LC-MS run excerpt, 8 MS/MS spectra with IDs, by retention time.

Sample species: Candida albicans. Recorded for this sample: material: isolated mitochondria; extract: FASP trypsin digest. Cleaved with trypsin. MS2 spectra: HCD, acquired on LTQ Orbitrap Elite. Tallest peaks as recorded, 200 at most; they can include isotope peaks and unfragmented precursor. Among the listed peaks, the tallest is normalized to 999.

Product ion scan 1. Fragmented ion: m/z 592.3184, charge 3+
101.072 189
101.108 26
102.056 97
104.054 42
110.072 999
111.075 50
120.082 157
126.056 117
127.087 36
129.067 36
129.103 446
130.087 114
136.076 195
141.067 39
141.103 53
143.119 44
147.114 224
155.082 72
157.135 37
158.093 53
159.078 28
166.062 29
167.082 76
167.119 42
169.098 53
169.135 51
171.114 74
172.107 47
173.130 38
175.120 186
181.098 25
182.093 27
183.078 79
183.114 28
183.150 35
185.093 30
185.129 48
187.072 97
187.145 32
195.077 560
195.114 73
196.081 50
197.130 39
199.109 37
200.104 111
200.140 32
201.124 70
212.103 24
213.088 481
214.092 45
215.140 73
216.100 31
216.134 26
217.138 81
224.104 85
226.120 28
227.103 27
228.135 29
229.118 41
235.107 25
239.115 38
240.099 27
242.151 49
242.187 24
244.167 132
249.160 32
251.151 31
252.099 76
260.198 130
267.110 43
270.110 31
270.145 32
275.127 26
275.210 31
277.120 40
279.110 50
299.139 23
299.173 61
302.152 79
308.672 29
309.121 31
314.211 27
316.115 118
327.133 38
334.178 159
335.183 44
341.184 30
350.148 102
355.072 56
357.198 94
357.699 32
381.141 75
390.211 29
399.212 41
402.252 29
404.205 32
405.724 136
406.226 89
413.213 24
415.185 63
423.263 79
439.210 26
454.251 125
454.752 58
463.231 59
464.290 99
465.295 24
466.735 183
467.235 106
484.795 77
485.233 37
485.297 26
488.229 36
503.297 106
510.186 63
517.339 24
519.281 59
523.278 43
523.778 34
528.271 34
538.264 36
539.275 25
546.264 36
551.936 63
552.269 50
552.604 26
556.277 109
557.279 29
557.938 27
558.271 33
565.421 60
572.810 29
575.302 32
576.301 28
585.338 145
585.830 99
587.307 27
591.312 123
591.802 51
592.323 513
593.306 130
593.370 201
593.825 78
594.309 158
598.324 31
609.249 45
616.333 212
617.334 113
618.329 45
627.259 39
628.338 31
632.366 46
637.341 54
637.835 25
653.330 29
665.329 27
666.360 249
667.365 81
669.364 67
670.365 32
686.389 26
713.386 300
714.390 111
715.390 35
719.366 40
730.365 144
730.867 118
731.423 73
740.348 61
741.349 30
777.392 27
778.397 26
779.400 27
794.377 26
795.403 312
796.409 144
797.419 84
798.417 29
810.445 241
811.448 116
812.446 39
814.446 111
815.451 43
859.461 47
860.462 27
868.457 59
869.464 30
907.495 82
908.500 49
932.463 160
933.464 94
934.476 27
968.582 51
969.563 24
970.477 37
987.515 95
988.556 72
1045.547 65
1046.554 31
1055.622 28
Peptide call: APTASQLQAPPPPPSSTK
Probability: 99%
Matched intensity: 25%; Observed mass: 1773.933 Da; Order taken from the database: A1-P2, S5-Q6, Q8-A9, P14-T17
Annotated peaks:
147.114,y1
519.281,y5
616.333,y6
308.672,y6++
713.386,y7
357.198,y7++
810.445,y8
405.724,y8++
907.495,y9
454.251,y9++
169.098,b2
270.145,b3
341.184,b4
556.277,b6
669.364,b7
868.457,b9
129.103,y1-H2O
130.087,y1-NH3
598.324,y6-H2O
538.264,b6-H2O
141.103,a2
242.151,a3
592.323,prec+++
101.072,imm(Q)
101.108,imm(K)
357.699,y7++ M+1
406.226,y8++ M+1
454.752,y9++ M+1
557.279,b6 M+1
617.334,y6 M+1
670.365,b7 M+1
714.390,y7 M+1
715.390,y7 M+2
811.448,y8 M+1
812.446,y8 M+2
869.464,b9 M+1
908.500,y9 M+1

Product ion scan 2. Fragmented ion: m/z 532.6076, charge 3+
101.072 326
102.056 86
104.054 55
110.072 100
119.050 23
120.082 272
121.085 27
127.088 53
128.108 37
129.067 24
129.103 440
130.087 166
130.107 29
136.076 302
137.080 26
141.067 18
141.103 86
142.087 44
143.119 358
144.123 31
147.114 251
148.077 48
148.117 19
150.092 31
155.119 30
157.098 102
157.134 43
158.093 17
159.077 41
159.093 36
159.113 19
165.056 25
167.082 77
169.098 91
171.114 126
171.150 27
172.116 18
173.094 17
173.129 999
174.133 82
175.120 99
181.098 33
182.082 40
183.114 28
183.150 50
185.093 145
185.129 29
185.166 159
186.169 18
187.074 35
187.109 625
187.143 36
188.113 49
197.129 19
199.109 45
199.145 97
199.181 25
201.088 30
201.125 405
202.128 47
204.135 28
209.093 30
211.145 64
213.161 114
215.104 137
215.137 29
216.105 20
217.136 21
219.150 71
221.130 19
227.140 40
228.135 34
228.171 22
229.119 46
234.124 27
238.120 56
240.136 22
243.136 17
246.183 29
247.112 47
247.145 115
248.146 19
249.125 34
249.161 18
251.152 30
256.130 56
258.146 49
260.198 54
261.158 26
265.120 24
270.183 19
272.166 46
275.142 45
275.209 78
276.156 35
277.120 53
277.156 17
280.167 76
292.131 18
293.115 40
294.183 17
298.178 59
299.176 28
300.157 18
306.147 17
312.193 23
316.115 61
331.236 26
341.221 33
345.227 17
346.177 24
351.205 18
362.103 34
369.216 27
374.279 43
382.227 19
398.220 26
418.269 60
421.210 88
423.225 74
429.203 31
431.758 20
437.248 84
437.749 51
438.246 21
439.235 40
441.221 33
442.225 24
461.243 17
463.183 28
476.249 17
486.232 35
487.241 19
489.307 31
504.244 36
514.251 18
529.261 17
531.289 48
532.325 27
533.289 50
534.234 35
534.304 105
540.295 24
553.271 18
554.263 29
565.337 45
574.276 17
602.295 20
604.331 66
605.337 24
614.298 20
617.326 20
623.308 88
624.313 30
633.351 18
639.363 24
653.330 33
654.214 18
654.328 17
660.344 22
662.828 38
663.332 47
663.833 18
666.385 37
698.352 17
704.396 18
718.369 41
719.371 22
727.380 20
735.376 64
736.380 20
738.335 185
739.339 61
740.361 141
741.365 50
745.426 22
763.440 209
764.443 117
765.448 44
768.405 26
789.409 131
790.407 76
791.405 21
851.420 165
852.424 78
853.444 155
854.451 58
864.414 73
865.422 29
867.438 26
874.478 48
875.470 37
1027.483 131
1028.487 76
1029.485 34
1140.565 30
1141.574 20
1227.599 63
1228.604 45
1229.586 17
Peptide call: SLAPSIYEMDDVKK
Probability: 99%
Matched intensity: 34%; Observed mass: 1594.801 Da; Order taken from the database: S1-L2
Annotated peaks:
147.114,y1
275.209,y2
374.279,y3
489.307,y4
604.331,y5
735.376,y6
864.414,y7
1027.483,y8
514.251,y8++
1140.565,y9
1227.599,y10
614.298,y10++
662.828,y11++
442.225,y11+++
698.352,y12++
201.125,b2
272.166,b3
369.216,b4
129.103,y1-H2O
130.087,y1-NH3
183.114,b2-H2O
351.205,b4-H2O
173.129,a2
341.221,a4
238.120,int APS-H2O
256.130,int APS
280.167,int PSI-H2O
298.178,int PSI
362.103,int MDD
461.243,int PSIY
102.056,imm(E)
104.054,imm(M)
136.076,imm(Y)
130.107,y1-H2O M+1
137.080,imm(Y) M+1
148.117,y1 M+1
174.133,a2 M+1
202.128,b2 M+1
605.337,y5 M+1
663.332,y11++ M+1
663.833,y11++ M+2
736.380,y6 M+1
865.422,y7 M+1
1028.487,y8 M+1
1029.485,y8 M+2
1141.574,y9 M+1
1228.604,y10 M+1

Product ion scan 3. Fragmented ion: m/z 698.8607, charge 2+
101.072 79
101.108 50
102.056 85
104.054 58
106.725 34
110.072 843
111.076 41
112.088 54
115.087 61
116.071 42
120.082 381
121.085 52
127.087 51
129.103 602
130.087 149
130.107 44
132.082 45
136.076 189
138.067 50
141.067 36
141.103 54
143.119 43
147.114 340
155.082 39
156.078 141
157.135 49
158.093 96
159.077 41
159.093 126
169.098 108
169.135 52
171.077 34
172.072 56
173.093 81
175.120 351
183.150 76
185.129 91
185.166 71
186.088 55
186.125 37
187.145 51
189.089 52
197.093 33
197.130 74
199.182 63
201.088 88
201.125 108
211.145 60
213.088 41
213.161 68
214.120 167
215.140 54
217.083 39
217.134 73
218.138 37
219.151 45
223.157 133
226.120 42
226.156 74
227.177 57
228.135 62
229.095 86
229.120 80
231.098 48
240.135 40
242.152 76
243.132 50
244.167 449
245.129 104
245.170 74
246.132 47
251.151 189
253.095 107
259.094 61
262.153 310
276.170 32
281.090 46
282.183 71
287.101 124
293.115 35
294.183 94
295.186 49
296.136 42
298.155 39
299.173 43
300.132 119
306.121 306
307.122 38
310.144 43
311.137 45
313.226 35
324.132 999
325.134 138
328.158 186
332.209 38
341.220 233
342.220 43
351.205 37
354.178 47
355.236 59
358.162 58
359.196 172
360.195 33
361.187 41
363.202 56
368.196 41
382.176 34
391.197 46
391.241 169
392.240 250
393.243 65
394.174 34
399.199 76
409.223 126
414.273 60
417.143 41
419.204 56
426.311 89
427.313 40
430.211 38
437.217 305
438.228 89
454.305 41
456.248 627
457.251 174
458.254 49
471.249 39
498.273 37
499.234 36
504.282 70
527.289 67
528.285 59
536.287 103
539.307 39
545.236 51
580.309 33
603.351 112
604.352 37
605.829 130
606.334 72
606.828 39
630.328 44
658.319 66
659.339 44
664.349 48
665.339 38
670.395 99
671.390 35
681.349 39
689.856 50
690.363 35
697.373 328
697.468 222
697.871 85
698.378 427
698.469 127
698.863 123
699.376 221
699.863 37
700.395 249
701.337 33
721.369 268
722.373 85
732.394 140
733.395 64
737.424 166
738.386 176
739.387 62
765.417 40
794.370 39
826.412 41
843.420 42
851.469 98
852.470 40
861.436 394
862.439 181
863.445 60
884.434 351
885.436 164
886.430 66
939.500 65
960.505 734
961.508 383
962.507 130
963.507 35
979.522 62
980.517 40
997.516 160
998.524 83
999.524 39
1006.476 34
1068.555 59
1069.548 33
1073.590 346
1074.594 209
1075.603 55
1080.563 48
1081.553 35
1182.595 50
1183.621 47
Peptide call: ADHLVEEVLESR
Probability: 99%
Matched intensity: 34%; Observed mass: 1395.707 Da; Order taken from the database: A1-D2
Annotated peaks:
175.120,y1
262.153,y2
391.197,y3
504.282,y4
603.351,y5
732.394,y6
861.436,y7
960.505,y8
1073.590,y9
605.829,y10++
324.132,b3
437.217,b4
536.287,b5
794.370,b7
158.093,y1-NH3
245.129,y2-NH3
843.420,y7-H2O
306.121,b3-H2O
419.204,b4-H2O
159.077,a2
296.136,a3
409.223,a4
689.856,prec-H2O++
698.863,prec++
358.162,int VEE
471.249,int LVEE
102.056,imm(E)
110.072,imm(H)
112.088,imm(R-NH3)
111.076,imm(H) M+1
307.122,b3-H2O M+1
325.134,b3 M+1
604.352,y5 M+1
606.334,y10++ M+1
690.363,prec-H2O++ M+1
733.395,y6 M+1
862.439,y7 M+1
863.445,y7 M+2
961.508,y8 M+1
962.507,y8 M+2
963.507,y8 M+3
1074.594,y9 M+1
1075.603,y9 M+2

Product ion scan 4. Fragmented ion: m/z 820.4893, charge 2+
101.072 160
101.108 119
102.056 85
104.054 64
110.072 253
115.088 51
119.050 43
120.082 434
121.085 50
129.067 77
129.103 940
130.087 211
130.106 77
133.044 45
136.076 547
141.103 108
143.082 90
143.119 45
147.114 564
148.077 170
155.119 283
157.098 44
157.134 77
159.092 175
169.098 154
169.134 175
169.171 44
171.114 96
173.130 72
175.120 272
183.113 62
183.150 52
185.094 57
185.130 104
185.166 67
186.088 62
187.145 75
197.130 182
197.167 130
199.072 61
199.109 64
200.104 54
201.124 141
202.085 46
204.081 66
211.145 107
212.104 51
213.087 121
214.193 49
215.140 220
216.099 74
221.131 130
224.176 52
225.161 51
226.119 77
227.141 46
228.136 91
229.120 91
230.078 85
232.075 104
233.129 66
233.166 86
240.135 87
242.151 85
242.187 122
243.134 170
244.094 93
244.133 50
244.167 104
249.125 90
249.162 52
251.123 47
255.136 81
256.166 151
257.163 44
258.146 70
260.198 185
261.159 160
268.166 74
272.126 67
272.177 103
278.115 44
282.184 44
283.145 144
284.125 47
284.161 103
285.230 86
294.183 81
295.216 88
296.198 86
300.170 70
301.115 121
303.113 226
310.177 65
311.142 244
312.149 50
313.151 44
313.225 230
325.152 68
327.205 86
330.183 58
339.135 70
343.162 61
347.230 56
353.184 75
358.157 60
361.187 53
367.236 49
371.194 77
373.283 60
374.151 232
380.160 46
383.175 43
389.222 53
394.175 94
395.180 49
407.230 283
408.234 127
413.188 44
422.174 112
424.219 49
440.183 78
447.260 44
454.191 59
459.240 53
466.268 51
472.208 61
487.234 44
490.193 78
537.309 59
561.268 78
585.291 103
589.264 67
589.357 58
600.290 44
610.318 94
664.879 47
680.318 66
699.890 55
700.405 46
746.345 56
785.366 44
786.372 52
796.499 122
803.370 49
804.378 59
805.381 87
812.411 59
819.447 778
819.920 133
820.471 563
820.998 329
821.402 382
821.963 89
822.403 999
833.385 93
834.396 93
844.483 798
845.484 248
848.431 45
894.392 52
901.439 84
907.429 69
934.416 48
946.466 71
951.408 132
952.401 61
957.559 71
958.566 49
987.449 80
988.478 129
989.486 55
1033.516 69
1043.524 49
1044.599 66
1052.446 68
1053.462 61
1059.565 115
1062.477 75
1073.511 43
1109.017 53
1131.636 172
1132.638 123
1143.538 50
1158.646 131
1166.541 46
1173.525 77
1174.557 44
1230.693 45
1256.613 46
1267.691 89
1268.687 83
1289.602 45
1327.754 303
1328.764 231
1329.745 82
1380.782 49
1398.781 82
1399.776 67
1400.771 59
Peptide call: KIAPVSSIPSASEILK
Probability: 99%
Matched intensity: 27%; Observed mass: 1638.964 Da; Order taken from the database: K1-I2, P9-A11, S12-E13
Annotated peaks:
147.114,y1
260.198,y2
373.283,y3
589.357,y5
844.483,y8
957.559,y9
1044.599,y10
1131.636,y11
1230.693,y12
1327.754,y13
1398.781,y14
242.187,b2
313.225,b3
796.499,b8
1267.691,b13
1380.782,b14
129.103,y1-H2O
130.087,y1-NH3
224.176,b2-H2O
225.161,b2-NH3
295.216,b3-H2O
296.198,b3-NH3
101.108,a1
214.193,a2
285.230,a3
268.166,int APV
282.184,int IAP
284.161,int PVS
343.162,int PSAS
371.194,int PVSS
472.208,int PSASE
585.291,int PSASEI
102.056,imm(E)
130.106,y1-H2O M+1
845.484,y8 M+1
958.566,y9 M+1
1132.638,y11 M+1
1268.687,b13 M+1
1328.764,y13 M+1
1399.776,y14 M+1
1400.771,y14 M+2

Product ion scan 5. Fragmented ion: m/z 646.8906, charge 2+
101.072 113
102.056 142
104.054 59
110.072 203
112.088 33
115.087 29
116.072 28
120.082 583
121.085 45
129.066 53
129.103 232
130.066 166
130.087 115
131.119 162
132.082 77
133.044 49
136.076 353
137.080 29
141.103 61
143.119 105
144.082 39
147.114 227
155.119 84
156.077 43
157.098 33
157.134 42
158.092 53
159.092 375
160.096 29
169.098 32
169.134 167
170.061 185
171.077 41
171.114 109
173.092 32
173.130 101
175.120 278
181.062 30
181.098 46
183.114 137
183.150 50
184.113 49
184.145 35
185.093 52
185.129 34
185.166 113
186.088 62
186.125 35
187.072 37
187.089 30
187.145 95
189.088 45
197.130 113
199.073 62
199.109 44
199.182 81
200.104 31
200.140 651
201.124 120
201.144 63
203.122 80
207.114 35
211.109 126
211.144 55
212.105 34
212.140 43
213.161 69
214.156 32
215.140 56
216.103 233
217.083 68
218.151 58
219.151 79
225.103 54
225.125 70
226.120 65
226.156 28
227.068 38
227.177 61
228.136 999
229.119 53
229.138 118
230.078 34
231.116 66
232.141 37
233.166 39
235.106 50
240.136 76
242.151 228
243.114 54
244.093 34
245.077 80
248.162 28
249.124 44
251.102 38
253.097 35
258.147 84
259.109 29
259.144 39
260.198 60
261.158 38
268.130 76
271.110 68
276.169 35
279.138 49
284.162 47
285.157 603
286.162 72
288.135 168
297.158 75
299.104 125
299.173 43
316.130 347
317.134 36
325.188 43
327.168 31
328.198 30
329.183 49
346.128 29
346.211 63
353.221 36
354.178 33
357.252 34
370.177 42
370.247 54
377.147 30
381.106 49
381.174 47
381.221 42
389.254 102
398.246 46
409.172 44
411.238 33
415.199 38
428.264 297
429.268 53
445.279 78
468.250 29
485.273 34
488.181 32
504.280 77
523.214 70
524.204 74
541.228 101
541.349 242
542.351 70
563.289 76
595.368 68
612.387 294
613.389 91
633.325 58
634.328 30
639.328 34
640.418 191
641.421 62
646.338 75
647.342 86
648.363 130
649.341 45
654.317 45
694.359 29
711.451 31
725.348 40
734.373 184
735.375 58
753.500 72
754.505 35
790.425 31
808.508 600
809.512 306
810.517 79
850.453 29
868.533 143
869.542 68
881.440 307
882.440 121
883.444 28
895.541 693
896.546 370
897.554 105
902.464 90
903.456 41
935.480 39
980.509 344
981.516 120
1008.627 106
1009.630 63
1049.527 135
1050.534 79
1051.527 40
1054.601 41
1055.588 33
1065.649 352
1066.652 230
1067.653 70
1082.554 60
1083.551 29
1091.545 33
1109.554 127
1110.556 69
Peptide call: NLGISPVPINLR
Probability: 99%
Matched intensity: 33%; Observed mass: 1291.767 Da; Order taken from the database: N1-L2, P8-L11
Annotated peaks:
175.120,y1
612.387,y5
711.451,y6
808.508,y7
895.541,y8
1008.627,y9
1065.649,y10
228.136,b2
285.157,b3
398.246,b4
485.273,b5
158.092,y1-NH3
211.109,b2-NH3
268.130,b3-NH3
468.250,b5-NH3
200.140,a2
370.247,a4
240.136,int GIS-H2O
258.147,int GIS
284.162,int SPV
325.188,int PIN
112.088,imm(R-NH3)
201.144,a2 M+1
229.138,b2 M+1
286.162,b3 M+1
613.389,y5 M+1
809.512,y7 M+1
810.517,y7 M+2
896.546,y8 M+1
897.554,y8 M+2
1009.630,y9 M+1
1066.652,y10 M+1
1067.653,y10 M+2

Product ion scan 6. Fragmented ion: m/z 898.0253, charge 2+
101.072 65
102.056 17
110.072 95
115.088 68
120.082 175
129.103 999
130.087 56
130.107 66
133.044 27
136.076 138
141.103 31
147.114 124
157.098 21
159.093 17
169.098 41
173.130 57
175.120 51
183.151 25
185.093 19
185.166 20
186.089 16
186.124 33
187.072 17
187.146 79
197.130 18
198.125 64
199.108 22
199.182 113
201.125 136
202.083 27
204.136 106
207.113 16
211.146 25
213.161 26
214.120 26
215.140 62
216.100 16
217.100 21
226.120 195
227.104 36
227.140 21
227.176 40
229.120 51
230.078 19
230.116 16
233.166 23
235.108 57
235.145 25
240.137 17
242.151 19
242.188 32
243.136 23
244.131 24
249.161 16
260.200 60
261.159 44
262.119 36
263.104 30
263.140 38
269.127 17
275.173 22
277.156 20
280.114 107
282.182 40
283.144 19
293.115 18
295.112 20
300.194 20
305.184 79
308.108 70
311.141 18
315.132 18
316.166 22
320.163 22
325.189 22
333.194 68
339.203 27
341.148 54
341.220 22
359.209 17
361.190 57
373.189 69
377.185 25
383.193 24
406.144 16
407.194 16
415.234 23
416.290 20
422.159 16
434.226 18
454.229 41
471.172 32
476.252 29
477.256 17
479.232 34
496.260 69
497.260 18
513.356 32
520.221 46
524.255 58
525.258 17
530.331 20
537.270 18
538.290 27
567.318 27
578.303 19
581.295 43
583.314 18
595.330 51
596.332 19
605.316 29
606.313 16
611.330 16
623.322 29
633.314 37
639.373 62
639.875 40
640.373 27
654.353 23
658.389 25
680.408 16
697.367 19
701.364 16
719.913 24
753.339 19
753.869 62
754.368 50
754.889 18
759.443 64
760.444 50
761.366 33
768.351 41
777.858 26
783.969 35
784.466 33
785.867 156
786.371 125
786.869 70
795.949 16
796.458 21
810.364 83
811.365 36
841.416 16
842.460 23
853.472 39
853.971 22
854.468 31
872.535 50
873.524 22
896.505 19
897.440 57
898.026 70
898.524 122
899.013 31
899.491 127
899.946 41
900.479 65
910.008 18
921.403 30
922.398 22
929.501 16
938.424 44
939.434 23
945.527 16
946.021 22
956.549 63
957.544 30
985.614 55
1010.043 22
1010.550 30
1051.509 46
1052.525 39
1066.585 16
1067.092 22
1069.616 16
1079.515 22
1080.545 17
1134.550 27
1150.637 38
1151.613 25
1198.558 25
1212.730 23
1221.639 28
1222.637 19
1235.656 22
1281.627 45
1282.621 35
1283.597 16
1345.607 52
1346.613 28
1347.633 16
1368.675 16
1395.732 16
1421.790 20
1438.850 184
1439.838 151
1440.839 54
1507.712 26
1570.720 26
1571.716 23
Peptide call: DLKPENLLLTQNGVLK
Probability: 90%
Matched intensity: 28%; Observed mass: 1794.036 Da; Order taken from the database: D1-L2, P4-E5, G13-V14
Annotated peaks:
147.114,y1
260.200,y2
416.290,y4
530.331,y5
658.389,y6
759.443,y7
872.535,y8
985.614,y9
1212.730,y11
1438.850,y13
719.913,y13++
783.969,y14++
229.120,b2
583.314,b5
697.367,b6
129.103,y1-H2O
130.087,y1-NH3
242.188,y2-H2O
1421.790,y13-NH3
339.203,b3-H2O
201.125,a2
898.026,prec++
101.072,imm(Q)
102.056,imm(E)
130.107,y1-H2O M+1
760.444,y7 M+1
784.466,y14++ M+1
898.524,prec++ M+1

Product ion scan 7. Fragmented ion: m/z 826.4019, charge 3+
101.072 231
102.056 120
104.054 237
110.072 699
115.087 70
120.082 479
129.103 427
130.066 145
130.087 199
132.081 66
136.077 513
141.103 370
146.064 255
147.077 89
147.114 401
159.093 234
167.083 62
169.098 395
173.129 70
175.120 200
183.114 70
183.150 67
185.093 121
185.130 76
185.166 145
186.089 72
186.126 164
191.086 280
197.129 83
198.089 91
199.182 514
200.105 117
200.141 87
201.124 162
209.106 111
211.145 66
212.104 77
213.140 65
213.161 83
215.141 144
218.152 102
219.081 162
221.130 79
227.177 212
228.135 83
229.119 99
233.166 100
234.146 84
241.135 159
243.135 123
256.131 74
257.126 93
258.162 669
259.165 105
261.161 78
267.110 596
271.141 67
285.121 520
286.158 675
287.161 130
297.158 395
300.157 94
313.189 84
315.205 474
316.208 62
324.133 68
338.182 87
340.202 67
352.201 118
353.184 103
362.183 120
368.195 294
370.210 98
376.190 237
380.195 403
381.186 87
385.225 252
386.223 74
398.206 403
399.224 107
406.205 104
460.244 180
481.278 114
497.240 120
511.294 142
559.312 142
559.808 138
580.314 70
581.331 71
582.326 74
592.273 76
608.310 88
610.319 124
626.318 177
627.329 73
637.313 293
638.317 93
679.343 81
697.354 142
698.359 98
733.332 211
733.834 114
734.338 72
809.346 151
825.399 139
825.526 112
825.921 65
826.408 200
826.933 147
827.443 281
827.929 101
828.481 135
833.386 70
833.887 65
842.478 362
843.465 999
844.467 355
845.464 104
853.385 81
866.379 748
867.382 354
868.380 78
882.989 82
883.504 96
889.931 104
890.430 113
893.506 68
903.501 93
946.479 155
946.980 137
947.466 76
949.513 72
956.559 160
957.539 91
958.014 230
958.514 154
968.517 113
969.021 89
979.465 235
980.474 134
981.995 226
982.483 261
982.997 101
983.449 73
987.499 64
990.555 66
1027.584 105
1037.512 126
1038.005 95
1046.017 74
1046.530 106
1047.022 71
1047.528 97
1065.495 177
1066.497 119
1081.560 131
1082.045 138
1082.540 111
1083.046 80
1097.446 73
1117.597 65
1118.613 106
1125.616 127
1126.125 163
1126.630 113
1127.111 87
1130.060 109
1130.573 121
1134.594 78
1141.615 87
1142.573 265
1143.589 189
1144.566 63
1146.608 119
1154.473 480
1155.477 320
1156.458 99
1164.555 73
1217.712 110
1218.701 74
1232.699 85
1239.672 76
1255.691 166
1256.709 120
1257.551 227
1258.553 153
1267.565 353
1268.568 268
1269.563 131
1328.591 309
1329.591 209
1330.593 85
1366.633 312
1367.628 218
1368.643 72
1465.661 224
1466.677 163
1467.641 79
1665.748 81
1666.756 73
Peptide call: MSPAQALLSLHADYIGGDNANYR
Probability: 99%
Matched intensity: 26%; Observed mass: 2476.184 Da; Order taken from the database: M1-S2, P3-A4, S9-L10, D13-Y14, G17-D18, N19-N21
Annotated peaks:
175.120,y1
338.182,y2
637.313,y5
809.346,y7
866.379,y8
979.465,y9
1257.551,y11
1328.591,y12
1465.661,y13
733.332,y13++
1665.748,y15
833.386,y15++
889.931,y16++
946.479,y17++
981.995,y18++
1046.017,y19++
1130.060,y21++
219.081,b2
1037.512,y19-NH3++
191.086,a2
826.408,prec+++
228.135,int IGG
256.131,int SPA
271.141,int AQA
297.158,int PAQ
313.189,int QAL
324.133,int HAD
368.195,int PAQA
481.278,int PAQAL
101.072,imm(Q)
104.054,imm(M)
110.072,imm(H)
136.077,imm(Y)
638.317,y5 M+1
733.834,y13++ M+1
734.338,y13++ M+2
833.887,y15++ M+1
867.382,y8 M+1
868.380,y8 M+2
890.430,y16++ M+1
946.980,y17++ M+1
980.474,y9 M+1
1038.005,y19-NH3++ M+1
1258.553,y11 M+1
1329.591,y12 M+1
1330.593,y12 M+2
1666.756,y15 M+1

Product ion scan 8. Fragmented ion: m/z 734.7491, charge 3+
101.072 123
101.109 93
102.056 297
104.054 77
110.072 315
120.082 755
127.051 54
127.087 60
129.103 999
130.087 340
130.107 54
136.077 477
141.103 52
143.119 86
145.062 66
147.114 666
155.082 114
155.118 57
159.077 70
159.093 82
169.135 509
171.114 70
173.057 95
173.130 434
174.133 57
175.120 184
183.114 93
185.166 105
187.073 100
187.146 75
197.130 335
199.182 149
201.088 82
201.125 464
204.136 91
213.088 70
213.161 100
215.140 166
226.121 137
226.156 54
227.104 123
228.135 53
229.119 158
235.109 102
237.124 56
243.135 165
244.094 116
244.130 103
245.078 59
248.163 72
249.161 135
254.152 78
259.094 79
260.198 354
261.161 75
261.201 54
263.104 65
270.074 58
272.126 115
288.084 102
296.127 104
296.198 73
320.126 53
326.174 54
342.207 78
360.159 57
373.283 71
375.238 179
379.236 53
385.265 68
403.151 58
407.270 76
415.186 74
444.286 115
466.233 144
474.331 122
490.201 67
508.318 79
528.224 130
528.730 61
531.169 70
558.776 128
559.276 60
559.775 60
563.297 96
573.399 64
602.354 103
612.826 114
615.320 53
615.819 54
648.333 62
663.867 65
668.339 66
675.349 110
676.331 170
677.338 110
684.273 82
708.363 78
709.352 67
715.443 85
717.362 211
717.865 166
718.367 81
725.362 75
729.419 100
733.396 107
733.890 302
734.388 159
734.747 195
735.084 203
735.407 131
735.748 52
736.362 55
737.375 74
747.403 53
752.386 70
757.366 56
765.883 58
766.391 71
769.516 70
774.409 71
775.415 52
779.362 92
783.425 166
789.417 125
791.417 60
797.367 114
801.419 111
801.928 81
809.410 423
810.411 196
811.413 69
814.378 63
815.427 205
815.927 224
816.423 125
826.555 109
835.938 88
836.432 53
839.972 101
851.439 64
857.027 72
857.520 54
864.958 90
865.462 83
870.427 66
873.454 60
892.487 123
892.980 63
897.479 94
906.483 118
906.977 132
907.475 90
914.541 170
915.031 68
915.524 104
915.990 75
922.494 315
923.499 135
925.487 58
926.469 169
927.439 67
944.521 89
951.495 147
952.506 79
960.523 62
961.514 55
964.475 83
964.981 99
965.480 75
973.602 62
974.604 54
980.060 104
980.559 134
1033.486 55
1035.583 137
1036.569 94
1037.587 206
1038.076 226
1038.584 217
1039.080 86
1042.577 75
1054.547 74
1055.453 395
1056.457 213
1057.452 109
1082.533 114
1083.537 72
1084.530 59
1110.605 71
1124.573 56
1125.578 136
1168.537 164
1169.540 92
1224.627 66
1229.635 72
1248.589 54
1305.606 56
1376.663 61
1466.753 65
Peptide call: KDMDIVREEIFGPVVTLIK
Probability: 99%
Matched intensity: 32%; Observed mass: 2201.225 Da; Order taken from the database: K1-D2, I5-E9
Annotated peaks:
147.114,y1
260.198,y2
373.283,y3
187.146,y3++
474.331,y4
573.399,y5
769.516,y7
385.265,y7++
826.555,y8
857.027,y15++
914.541,y16++
980.060,y17++
244.130,b2
490.201,b4
558.776,b9++
1229.635,b10
615.320,b10++
717.362,b12++
765.883,b13++
815.427,b14++
864.958,b15++
129.103,y1-H2O
130.087,y1-NH3
226.121,b2-H2O
227.104,b2-NH3
708.363,b12-H2O++
906.483,b16-H2O++
101.109,a1
734.747,prec+++
254.152,int GPV
296.198,int PVV
360.159,int MDI
102.056,imm(E)
104.054,imm(M)
120.082,imm(F)
130.107,y1-H2O M+1
261.201,y2 M+1
559.276,b9++ M+1
559.775,b9++ M+2
615.819,b10++ M+1
717.865,b12++ M+1
718.367,b12++ M+2
735.084,prec+++ M+1
766.391,b13++ M+1
815.927,b14++ M+1
816.423,b14++ M+2
865.462,b15++ M+1
906.977,b16-H2O++ M+1
907.475,b16-H2O++ M+2
980.559,y17++ M+1